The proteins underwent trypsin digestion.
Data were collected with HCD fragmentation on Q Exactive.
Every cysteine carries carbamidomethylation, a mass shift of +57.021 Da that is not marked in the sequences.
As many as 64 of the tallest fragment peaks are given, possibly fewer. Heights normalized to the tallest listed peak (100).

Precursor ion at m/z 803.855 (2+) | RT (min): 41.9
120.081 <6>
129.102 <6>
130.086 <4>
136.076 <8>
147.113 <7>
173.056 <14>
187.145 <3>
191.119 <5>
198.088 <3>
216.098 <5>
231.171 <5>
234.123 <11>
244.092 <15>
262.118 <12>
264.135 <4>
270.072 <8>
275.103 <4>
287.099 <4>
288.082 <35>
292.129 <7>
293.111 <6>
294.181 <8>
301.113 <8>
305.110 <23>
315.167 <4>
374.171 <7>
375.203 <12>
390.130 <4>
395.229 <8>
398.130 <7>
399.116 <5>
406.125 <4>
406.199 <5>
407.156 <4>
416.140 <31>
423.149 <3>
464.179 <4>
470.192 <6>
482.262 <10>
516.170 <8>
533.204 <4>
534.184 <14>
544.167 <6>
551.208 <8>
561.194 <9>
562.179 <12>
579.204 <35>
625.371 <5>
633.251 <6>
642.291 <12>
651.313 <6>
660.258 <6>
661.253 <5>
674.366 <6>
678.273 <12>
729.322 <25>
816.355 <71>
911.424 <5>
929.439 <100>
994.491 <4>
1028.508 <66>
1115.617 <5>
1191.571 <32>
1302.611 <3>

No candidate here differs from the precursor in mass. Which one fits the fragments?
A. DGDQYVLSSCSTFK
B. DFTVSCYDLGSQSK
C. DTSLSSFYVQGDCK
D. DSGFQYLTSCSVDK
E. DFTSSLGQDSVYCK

Candidate A. Compare the matched b and y ions: 15 for A, 1 for B, 1 for C, 2 for D and 1 for E.

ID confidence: near certain, 99%
Annotation:
  929.439 y8
  816.355 y7
  1028.508 y9
  288.082 b3
  579.204 b5
  1191.571 y10
  416.140 b4
  729.322 y6
  244.092 int DQ
  173.056 b2
  642.291 y5
  678.273 b6
  562.179 b5-NH3
  482.262 y4
  561.194 b5-H2O
  270.072 b3-H2O
  551.208 a5
  136.076 Y immonium
  395.229 y3
  294.181 y2
  301.113 int GDQ
  398.130 b4-H2O
  292.129 int QY
  147.113 y1
  651.313 y11-H2O^2+
  660.258 b6-H2O
  120.081 F immonium
  129.102 y1-H2O
  911.424 y8-H2O
  399.116 b4-NH3
  216.098 int DQ-CO
  264.135 int QY-CO
  464.179 int GDQY
  407.156 int DQY
  130.086 y1-NH3
  1302.611 y11-NH3